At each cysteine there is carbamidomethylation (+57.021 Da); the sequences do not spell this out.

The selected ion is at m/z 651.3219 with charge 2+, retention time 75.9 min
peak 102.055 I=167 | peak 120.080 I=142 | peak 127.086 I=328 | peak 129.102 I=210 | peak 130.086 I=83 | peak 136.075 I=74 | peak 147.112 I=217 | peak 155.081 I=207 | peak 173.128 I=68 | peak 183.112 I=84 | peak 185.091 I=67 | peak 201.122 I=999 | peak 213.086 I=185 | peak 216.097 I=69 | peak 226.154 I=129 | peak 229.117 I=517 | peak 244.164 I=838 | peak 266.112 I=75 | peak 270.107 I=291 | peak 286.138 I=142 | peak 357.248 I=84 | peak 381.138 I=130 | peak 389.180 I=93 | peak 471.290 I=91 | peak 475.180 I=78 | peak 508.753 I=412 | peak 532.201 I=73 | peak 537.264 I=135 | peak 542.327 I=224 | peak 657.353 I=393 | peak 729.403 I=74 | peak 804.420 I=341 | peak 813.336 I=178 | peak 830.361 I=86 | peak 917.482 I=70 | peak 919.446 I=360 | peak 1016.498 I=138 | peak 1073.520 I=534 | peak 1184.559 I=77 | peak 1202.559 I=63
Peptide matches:
1. VEGPDFDANLPK [almost certain, 99%]
Mass error: -0.5 ppm | Share of listed intensity explained: 89% | Protein match: AHNAK nucleoprotein (AHNAK, A0A671VWS5) | Protein positions: 5530-5541 | Organism: Sparus aurata | Order not fixed by the main ion series: none
Labelled peaks: y1 147.112; y2 244.164; y3 357.248; y4 471.290; y5 542.327; y6 657.353; y7 804.420; y8 919.446; y9 1016.498; y9++ 508.753; y10 1073.520; y10++ 537.264; y11 1202.559; b2 229.117; b3 286.138; y1-H2O 129.102; y1-NH3 130.086; y2-H2O 226.154; y11-H2O 1184.559; b8-H2O 813.336; a2 201.122; int GP-CO 127.086; int GP 155.081; int PD-CO 185.091; int PD 213.086; int GPD 270.107; int PDFD 475.180; E immonium 102.055; F immonium 120.080

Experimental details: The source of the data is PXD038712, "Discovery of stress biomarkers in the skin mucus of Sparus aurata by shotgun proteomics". Sample origin: Sparus aurata. Sample details: material: skin mucus; treatment: hypoxia. enzyme=trypsin. Mass spectrometer used: Q Exactive.